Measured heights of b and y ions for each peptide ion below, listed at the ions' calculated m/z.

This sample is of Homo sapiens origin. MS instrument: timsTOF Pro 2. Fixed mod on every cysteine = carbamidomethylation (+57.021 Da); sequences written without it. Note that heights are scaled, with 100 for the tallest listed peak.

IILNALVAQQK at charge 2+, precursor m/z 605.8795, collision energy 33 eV
227.175 30 b2
340.259 71 b3
403.230 20 y3
454.302 100 b4
474.267 62 y4
525.340 83 b5
573.336 88 y5
686.420 17 y6
757.457 94 y7
871.500 36 y8
984.584 85 y9
1097.668 17 y10

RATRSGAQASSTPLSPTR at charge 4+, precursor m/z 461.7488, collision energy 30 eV
276.167 27 y2
286.667 34 b5^2
315.178 5 b6^2
329.193 24 b3
335.698 20 y6^2
350.696 51 b7^2
373.219 74 y3
386.222 5 y7^2
414.725 63 b8^2
450.244 39 b9^2
460.251 100 y4
493.760 24 b10^2
508.772 22 y10^2
537.276 25 b11^2
572.801 38 y11^2
573.336 36 y5
587.800 34 b12^2
629.348 11 b6
636.326 25 b13^2
670.388 59 y6
858.468 10 y8
899.481 22 b9
1073.545 23 b11

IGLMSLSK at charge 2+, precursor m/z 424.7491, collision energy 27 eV
434.261 100 y4
502.269 63 b5
565.301 87 y5
678.385 31 y6
735.407 76 y7